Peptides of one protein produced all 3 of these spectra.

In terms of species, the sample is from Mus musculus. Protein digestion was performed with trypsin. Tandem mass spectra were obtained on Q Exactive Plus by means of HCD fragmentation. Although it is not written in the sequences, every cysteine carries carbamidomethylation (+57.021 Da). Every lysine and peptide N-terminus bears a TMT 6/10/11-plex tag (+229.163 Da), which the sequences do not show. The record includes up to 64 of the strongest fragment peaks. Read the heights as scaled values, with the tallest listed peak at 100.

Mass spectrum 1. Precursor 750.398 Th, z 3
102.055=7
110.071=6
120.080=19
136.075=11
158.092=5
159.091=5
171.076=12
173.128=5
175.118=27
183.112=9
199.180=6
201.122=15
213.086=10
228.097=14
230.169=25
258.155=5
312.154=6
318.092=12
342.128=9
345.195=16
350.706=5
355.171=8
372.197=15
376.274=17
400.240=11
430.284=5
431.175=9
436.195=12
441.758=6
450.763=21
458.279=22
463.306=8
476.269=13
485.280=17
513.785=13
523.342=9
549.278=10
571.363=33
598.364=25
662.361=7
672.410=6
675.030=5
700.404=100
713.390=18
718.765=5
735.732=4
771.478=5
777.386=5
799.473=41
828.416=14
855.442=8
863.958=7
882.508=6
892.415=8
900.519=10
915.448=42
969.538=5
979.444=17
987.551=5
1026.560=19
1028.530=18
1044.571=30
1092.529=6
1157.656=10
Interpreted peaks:
ion	m/z
y1 +R	175.118
y3 +NM[+15.9949]	436.195
y4 +I	549.278
y5 +I	662.361
y6 +D	777.386
y7 +D	892.415
y8 +S	979.444
y9 +I	1092.529
b1 +D	345.195
b2 +L	458.279
b3 +L	571.363
b4 +E	700.404
b5 +V	799.473
b6 +T	900.519
b7 +S	987.551
b8 +G	1044.571
b9 +L	1157.656
y1-NH3	158.092
y2-CH4SO	258.155
y3-CH4SO	372.197
y4-CH4SO	485.280
y5-CH4SO	598.364
y6-CH4SO	713.390
y7-CH4SO	828.416
y8-CH4SO	915.448
y9-CH4SO	1028.530
b6-H2O	882.508
b7-H2O	969.538
b8-H2O	1026.560
a2	430.284
a4	672.410
a5	771.478
int(VT-CO)	173.128
int(VT-H2O)	183.112
int(VT)	201.122
int(SDD)	318.092
int(ISDD)	431.175
imm E	102.055
tag ion	230.169
Likeliest peptide: DLLEVTSGLISDDIINM[+15.9949]R, 99%

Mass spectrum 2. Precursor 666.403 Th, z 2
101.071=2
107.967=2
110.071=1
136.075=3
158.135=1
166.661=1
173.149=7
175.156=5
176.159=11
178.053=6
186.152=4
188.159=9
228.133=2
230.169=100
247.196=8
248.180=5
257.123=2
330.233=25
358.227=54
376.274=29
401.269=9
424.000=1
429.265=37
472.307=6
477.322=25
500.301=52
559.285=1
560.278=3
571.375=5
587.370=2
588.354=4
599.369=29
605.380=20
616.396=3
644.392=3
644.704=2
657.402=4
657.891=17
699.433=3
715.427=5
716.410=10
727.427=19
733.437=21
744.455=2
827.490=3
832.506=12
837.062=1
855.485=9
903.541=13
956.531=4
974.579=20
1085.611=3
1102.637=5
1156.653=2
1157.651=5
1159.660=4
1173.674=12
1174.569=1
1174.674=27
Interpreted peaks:
ion	m/z
y1 +K	376.274
y2 +T	477.322
y3 +Q	605.380
y4 +Q	733.437
y5 +V	832.506
y6 +A	903.541
y7 +A	974.579
b1 +Q	358.227
b2 +A	429.265
b3 +A	500.301
b4 +V	599.369
b5 +Q	727.427
b6 +Q	855.485
b7 +T	956.531
y3-H2O	587.370
y3-NH3	588.354
y4-H2O	715.427
y4-NH3	716.410
a1	330.233
a2	401.269
a3	472.307
a4	571.375
a5	699.433
a6	827.490
p-H2O++	657.402
p-NH3++	657.891
int(VQ)	228.133
int(QQ)	257.123
imm Q	101.071
tag ion	230.169
Likeliest peptide: QAAVQQTK, 99%

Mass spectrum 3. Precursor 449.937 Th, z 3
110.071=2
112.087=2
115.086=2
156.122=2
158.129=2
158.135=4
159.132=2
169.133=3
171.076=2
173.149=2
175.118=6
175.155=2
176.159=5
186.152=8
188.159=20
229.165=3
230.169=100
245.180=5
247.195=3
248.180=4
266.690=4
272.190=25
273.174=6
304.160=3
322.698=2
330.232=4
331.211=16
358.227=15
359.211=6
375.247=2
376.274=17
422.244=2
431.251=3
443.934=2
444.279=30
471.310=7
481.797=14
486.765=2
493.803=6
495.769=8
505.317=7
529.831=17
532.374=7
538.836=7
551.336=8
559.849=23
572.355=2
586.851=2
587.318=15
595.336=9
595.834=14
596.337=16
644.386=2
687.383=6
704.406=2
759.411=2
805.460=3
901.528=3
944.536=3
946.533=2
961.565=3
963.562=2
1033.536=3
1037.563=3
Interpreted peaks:
ion	m/z
y1 +K	376.274
y2 +E	505.317
y3++ +R	331.211
b1 +Q	358.227
b2 +L	471.310
b3 +T	572.355
b4 +D	687.383
b5++ +R	422.244
b6++ +E	486.765
y3-NH3	644.386
y3-NH3++	322.698
y4-NH3	759.411
a1	330.232
p-H2O+++	443.934
imm R-NH3	112.087
tag ion	230.169
Likeliest peptide: QLTDREK, 99%

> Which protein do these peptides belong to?
Nuclear factor NF-kappa-B p105 subunit (Nfkb1, P25799).

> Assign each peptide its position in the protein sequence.
QLTDREK (185-191), QAAVQQTK (196-203), DLLEVTSGLISDDIINMR (557-574).

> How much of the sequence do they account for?
The coverage comes to 33 of 971 residues, or 3%.